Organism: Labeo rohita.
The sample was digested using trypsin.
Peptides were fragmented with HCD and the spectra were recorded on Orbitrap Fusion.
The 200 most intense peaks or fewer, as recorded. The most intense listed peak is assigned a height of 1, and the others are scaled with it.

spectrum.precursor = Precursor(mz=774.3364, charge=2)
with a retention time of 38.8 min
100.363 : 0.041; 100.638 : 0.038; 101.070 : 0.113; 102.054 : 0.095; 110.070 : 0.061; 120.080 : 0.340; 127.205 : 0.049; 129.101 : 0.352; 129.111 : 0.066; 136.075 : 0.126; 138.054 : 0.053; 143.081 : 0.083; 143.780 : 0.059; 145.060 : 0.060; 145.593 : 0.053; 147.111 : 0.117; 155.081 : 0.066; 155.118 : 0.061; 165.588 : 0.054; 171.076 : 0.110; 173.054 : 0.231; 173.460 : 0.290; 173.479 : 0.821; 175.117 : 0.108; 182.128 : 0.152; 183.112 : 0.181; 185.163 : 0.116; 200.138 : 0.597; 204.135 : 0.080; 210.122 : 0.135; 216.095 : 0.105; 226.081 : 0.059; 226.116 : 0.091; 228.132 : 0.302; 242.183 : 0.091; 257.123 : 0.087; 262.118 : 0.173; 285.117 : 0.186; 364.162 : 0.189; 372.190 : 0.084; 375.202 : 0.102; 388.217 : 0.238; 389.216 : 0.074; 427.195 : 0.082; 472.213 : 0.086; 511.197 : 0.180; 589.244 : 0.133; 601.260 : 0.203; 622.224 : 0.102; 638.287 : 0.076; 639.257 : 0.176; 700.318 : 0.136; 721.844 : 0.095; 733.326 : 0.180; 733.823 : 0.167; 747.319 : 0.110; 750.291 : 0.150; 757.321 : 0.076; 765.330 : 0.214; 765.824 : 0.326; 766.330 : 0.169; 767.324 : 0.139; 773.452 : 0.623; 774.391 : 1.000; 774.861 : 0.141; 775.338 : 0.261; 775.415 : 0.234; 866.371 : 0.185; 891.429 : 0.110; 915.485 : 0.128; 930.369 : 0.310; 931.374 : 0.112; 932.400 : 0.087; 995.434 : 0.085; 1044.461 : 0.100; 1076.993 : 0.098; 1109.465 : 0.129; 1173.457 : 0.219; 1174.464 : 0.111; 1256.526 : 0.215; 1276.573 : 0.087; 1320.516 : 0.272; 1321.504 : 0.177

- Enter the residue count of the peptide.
  Peptide length = 12 residues.

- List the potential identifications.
  #1 QVFNEYQQM(+15.99)C(+57.02)GK (prob. 0.99)

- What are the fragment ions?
  101.070 a1, 102.054 E immonium, 120.080 F immonium, 129.101 y1-H2O, 136.075 Y immonium, 147.111 y1, 200.138 a2, 204.135 y2, 210.122 b2-H2O, 228.132 b2, 257.123 int. QQ, 262.118 int. FN, 364.162 y3, 375.202 b3, 472.213 b4-NH3, 511.197 y4, 601.260 b5-NH3, 622.224 y5-NH3, 639.257 y5, 750.291 y6-NH3, 765.330 parent-H2O^2+, 765.824 parent-NH3^2+, 766.330 parent-NH3^2+ isotope, 866.371 y7-CH4SO, 930.369 y7, 931.374 y7 isotope, 1109.465 y9-CH4SO, 1173.457 y9, 1174.464 y9 isotope, 1256.526 y10-CH4SO, 1320.516 y10

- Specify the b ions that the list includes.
  b2 and b3.

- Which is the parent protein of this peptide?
  Annexin (H4Q32_016257, A0ABQ8M5R4), residues 401 to 412.

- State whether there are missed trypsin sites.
  No missed sites.

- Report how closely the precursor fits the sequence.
  Theory gives m/z 774.3345; the error is then +2.5 ppm.